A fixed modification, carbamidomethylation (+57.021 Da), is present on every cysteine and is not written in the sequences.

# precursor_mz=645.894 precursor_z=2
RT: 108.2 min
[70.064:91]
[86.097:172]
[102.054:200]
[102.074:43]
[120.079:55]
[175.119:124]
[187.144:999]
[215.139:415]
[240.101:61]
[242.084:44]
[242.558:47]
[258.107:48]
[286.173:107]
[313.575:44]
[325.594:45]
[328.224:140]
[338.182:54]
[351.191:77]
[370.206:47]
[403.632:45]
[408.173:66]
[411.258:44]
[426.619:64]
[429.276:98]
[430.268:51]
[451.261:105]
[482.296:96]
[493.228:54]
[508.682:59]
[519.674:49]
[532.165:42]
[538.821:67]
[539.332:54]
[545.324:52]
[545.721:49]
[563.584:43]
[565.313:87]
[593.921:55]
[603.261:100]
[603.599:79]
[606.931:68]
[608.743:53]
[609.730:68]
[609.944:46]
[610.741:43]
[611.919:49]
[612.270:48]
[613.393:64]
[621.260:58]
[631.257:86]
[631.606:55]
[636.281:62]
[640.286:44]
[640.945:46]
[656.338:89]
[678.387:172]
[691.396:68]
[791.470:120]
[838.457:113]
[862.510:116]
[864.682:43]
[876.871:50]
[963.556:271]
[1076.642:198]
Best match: TILTALINLYR 0.99
Calculated mass: 1289.7707 Da
From protein: HTH domain-containing protein (HFX_1636, I3R532)
Observed mass: 1289.773 Da
Identified fragments: 86.097: imm. L/I; 175.119: y(1); 187.144: a(2); 215.139: b(2); 286.173: int LTA; 328.224: b(3); 338.182: y(2); 411.258: b(4)-H2O; 429.276: b(4); 451.261: y(3); 482.296: b(5)-H2O; 538.821: y(9)(2+); 565.313: y(4); 613.393: b(6); 678.387: y(5); 791.470: y(6); 862.510: y(7); 963.556: y(8); 1076.642: y(9)

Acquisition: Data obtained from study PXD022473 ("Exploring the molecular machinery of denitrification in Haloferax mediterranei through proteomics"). The sample was obtained from Haloferax mediterranei ATCC 33500. The study characterises the membrane proteome of the haloarchaeon Haloferax mediterranei grown anaerobically with nitrate (denitrifying conditions). Membranes were solubilised with Triton X-100 into micelles, which were enriched for denitrification enzymes by two anion-exchange chromatography steps, and the crude extract and eluates were analysed by LC-MS/MS. Sample conditions: strain: R-4 (ATCC 33500); material: membrane fraction (detergent micelles); genotype: wild type; treatment: anaerobic with 50 mM nitrate (denitrifying); time: 6 days anaerobic incubation; medium: 20% salt water with 0.5% yeast extract; extract: Triton X-100 solubilised membrane proteins; method: reversed-phase peptide LC, positive ESI QTOF, Auto MS/MS. Protein cleavage by trypsin. Method used for fragmentation: CID.